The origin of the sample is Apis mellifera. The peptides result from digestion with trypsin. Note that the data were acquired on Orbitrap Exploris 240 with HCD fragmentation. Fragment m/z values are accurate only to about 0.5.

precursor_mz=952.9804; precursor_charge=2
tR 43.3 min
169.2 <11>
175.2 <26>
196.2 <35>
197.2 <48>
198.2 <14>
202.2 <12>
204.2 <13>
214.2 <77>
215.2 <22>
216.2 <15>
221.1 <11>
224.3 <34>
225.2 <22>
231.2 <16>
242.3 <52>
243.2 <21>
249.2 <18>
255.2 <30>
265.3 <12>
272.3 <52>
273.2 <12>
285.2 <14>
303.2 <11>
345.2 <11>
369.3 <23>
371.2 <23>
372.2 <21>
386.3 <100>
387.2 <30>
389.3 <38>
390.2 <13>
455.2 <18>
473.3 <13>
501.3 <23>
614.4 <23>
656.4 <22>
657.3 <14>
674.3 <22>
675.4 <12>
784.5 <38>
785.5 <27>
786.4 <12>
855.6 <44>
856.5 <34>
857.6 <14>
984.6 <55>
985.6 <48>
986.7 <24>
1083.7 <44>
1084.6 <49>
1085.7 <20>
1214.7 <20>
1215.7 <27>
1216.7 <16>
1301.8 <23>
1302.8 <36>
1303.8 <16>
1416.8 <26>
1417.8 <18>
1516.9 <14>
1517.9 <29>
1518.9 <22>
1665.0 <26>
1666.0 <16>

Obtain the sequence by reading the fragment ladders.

The precursor sits at m/z 952.9804 with charge 2+, so the neutral mass is 1903.946 Da.

From the C-terminus, the y series, with water plus one proton (19.018) as its origin:
y1 175.2: +156.2 = R
y2 272.3: +97.1 = P
y3 386.3: +114.0 = N
y4 501.3: +115.0 = D
y5 614.4: +113.1 = L/I
y7 784.5: +170.1 = possibly A + V, or G + L/I (order not shown)
y8 855.6: +71.1 = A
y9 984.6: +129.0 = E
y10 1083.7: +99.1 = V
y11 1214.7: +131.0 = M
y12 1301.8: +87.1 = S
y14 1516.9: +215.1 = possibly K/Q + S, or N + T (order not shown)
Last y -> MH+ (whole peptide): 388.1 = a gap (residues unknown)

Start at 1.007 (a proton) and follow the b series from the N-terminus:
b2 242.3: +241.3 = possibly K/Q + L/I (order not shown)
b3 389.3: +147.0 = F

Sequence with mass gaps: <gap 241.3>F<gap 215.1>SMVEA<gap 170.1>LDNPR. L stands for leucine or isoleucine, which have the same mass.

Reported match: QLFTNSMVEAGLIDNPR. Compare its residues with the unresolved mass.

QL weighs 241.143, for the gap of 241.3.
TN weighs 215.091, for the gap of 215.1.
GL weighs 170.106, for the gap of 170.1.
Peptide mass: 1903.946 Da (calculated).

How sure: almost certain, 99%
Peak annotations: y1 (175.2); a2 (214.2); b2-H2O (224.3); b2 (242.3); y2-NH3 (255.2); y2 (272.3); y3-NH3 (369.3); b3-H2O (371.2); y3 (386.3); y3 M+1 (387.2); b3 (389.3); b3 M+1 (390.2); b4-NH3 (473.3); y4 (501.3); y5 (614.4); b6-NH3 (674.3); b6-NH3 M+1 (675.4); y7 (784.5); y8 (855.6); y9 (984.6); y10 (1083.7); y11 (1214.7); y12 (1301.8); y14 (1516.9)